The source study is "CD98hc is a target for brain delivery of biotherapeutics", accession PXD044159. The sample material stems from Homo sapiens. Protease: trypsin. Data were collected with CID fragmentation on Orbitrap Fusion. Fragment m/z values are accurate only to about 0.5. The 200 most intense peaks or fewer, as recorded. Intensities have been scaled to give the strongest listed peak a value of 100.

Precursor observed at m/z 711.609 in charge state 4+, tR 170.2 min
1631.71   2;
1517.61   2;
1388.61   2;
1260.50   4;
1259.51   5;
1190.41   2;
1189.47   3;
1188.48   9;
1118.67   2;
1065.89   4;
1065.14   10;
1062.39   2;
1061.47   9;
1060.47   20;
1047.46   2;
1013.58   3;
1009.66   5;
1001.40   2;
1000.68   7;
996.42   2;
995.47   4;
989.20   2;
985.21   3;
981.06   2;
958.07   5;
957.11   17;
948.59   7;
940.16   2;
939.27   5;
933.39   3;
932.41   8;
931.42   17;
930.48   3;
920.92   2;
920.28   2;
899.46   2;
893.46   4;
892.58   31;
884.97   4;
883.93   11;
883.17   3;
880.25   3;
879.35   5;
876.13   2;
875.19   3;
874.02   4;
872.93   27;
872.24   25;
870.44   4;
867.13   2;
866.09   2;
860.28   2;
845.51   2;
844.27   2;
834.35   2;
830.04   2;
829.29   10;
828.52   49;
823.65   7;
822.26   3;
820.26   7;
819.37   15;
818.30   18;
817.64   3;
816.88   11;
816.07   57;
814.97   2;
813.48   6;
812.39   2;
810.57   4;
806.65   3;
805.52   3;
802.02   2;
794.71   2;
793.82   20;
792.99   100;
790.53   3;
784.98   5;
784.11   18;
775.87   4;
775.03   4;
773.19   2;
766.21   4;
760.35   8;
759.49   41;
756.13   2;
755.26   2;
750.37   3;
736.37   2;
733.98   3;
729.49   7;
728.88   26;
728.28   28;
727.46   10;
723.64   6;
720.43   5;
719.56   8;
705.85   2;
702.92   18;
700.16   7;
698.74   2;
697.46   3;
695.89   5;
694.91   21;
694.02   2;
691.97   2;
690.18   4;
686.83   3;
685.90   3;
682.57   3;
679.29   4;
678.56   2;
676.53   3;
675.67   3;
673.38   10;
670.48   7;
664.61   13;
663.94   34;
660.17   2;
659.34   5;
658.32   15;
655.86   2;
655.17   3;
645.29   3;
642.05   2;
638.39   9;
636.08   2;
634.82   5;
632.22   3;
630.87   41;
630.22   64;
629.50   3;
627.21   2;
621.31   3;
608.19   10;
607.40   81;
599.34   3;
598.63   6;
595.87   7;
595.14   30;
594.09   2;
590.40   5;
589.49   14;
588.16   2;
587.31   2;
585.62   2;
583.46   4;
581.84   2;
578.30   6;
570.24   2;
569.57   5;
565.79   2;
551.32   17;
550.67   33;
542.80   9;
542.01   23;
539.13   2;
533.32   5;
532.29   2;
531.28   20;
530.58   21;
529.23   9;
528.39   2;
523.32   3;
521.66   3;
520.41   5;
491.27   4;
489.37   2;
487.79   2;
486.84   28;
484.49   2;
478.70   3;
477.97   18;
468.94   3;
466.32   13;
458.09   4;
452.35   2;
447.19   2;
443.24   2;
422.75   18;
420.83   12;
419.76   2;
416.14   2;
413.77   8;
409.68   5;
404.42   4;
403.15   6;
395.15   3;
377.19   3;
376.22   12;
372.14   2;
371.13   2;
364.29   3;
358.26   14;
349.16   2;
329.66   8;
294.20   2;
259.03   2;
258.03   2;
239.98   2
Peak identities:
376.22	y1+ +K[TMT6plex]
491.27	y2+ +D
578.30	y3+ +S
422.75	y5++ +EH
486.84	y6++ +Q
550.67	y7++ +Q
607.40	y8++ +I
663.94	y9++ +I
728.28	y10++ +E
792.99	y11++ +E
828.52	y12++ +A
892.58	y13++ +Q
957.11	y14++ +E
638.39	y14+++
529.23	b3+ +[TMT6plex]-DAL
658.32	b4+ +E
818.30	b5+ +C[Carbamidomethyl]
931.42	b6+ +L
466.32	b6++
1060.47	b7+ +E
1188.48	b8+ +Q
694.91	b10++ +AE
1517.61	b11+ +E
759.49	b11++
816.07	b12++ +I
872.93	b13++ +I
1065.14	b16++ +QQE
719.56	y10-H2O++
784.11	y11-H2O++
358.26	y1-H2O+ or y4++
630.22	b9++ or a4+
377.19	y1+ M+1
659.34	b4+ M+1
932.41	b6+ M+1
1061.47	b7+ M+1
1189.47	b8+ M+1
Suggested sequence: [TMT6plex]-DALEC[Carbamidomethyl]LEQAEEIIQQEHSDK[TMT6plex]
Conf.: very strong
Alternative assignments: none
Chemical formula: C114[13C]8H197N29[15N]2O44S; Theoretical neutral mass: 2842.4060 Da; Intensity explained: 50%; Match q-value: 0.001; Source protein: Interferon-induced protein with tetratricopeptide repeats 5 (IFIT5, Q13325); Location: 69-88; Organism: Homo sapiens; Precursor neutral mass: 2842.407 Da; Order not shown by the fragments: D1-L3